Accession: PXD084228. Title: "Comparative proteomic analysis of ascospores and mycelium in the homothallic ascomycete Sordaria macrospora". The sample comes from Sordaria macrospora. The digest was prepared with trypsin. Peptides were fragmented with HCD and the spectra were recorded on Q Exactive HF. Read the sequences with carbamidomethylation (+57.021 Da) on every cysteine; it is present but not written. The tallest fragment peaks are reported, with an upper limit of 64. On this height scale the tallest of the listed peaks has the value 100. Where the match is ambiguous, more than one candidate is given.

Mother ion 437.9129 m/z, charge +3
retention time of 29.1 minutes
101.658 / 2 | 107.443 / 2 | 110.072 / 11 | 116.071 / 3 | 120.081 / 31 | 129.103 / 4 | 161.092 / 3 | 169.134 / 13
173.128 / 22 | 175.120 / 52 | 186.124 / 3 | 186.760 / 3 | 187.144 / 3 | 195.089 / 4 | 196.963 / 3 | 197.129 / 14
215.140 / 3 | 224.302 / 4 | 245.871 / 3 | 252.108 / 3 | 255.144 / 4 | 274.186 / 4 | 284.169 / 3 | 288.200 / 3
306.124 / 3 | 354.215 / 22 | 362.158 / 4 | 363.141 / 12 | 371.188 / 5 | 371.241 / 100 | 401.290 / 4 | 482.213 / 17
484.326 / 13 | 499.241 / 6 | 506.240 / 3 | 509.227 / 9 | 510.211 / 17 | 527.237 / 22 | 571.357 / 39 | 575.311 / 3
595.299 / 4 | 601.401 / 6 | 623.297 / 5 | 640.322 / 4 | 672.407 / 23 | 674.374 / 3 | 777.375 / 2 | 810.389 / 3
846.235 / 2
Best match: QGHGFITSLPVR [almost certain]
Modifications: none | Formula: C59H94N18O16 | Monoisotopic mass: 1310.7095 Da | Error: +5.6 ppm | Intensity explained: 81% | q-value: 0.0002 | Neutral mass: 1310.717 Da | Order taken from the database: Q1-F5
Annotation: 110.072 Imm-H, 120.081 Imm-F, 169.134 PV-CO internal, 175.120 y1, 186.124 y3++, 187.144 IT-CO internal, 195.089 GH internal, 197.129 PV internal, 215.140 IT internal, 252.108 GHG internal, 274.186 y2, 306.124 b3-NH3, 354.215 y3-NH3, 362.158 b4-H2O, 363.141 b4-NH3, 371.188 b7++, 371.241 y3, 484.326 y4, 499.241 a5, 509.227 b5-H2O, 510.211 b5-NH3, 527.237 b5, 571.357 y5, 623.297 b6-NH3, 640.322 b6, 672.407 y6, 810.389 b8-H2O